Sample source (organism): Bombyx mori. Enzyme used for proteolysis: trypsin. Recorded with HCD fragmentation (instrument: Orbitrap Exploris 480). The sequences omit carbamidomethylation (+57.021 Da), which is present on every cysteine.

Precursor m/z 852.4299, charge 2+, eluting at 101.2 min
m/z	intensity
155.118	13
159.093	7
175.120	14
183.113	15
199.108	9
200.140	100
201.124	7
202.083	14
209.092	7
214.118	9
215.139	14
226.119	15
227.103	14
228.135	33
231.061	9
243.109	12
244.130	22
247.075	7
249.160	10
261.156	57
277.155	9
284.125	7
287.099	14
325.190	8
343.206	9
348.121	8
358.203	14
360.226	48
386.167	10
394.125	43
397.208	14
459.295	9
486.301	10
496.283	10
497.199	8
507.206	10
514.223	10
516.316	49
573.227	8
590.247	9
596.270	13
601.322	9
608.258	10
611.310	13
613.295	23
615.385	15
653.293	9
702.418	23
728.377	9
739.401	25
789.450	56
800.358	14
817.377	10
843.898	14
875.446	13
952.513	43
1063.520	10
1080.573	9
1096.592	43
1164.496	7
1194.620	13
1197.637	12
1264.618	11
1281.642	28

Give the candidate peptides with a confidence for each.
DDYLTPEGLVDKPEL [very likely, 90%]

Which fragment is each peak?
231.061 b2; 394.125 b3; 507.206 b4; 590.247 b5-H2O; 601.322 y5; 608.258 b5; 1096.592 y10; 1197.637 y11